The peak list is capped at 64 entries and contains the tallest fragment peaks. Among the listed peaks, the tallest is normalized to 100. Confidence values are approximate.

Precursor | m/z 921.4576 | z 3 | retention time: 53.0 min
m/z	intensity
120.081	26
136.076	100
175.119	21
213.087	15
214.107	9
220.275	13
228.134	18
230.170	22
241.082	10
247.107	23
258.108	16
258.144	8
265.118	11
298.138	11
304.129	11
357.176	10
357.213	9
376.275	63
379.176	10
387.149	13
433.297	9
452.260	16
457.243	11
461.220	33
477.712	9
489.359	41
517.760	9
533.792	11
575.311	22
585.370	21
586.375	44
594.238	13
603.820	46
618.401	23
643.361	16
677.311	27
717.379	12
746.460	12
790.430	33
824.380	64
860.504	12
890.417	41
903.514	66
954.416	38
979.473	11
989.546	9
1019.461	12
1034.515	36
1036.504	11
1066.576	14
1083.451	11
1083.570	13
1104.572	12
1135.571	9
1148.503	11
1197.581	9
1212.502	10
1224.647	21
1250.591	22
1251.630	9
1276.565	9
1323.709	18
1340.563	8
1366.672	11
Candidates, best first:
1. [TMT6plex]-LQGDFIYTGVVQEEPAEMFGM[Oxidation]R, 75%
2. [TMT6plex]-LQGDFIYTGVVQEEPAEM[Oxidation]FGMR, 15%
Localization is not certain.
Ion assignments, assuming the first:
120.081	26	imm. F
136.076	100	imm. Y
175.119	21	y1
213.087	15	none
214.107	9	none
220.275	13	none
228.134	18	none
230.170	22	tag ion
241.082	10	none
247.107	23	none
258.108	16	none
258.144	8	internal TGV
265.118	11	none
298.138	11	internal EPA
304.129	11	none
357.176	10	internal VQE
357.213	9	internal TGVV
376.275	63	none
379.176	10	y3
387.149	13	internal QEE
433.297	9	none
452.260	16	none
457.243	11	none
461.220	33	none
477.712	9	y8++
489.359	41	none
517.760	9	none
533.792	11	none
575.311	22	none
585.370	21	none
586.375	44	none
594.238	13	none
603.820	46	none
618.401	23	none
643.361	16	b4
677.311	27	none
717.379	12	none
746.460	12	none
790.430	33	b5
824.380	64	none
860.504	12	none
890.417	41	y8-CH4SO
903.514	66	b6
954.416	38	y8
979.473	11	none
989.546	9	none
1019.461	12	y9-CH4SO
1034.515	36	none
1036.504	11	none
1066.576	14	b7
1083.451	11	y9
1083.570	13	none
1104.572	12	none
1135.571	9	none
1148.503	11	y10-CH4SO
1197.581	9	none
1212.502	10	y10
1224.647	21	b9
1250.591	22	none
1251.630	9	none
1276.565	9	y11-CH4SO
1323.709	18	b10
1340.563	8	y11
1366.672	11	none

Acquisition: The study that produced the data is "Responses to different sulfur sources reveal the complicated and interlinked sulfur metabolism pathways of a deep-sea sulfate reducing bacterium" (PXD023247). Source organism: Oceanidesulfovibrio marinus. The sample: run type: fraction series; strain: CS1; material: cells. Protease for the digest: trypsin. Fragmentation was carried out by HCD, with Q Exactive Plus as the instrument.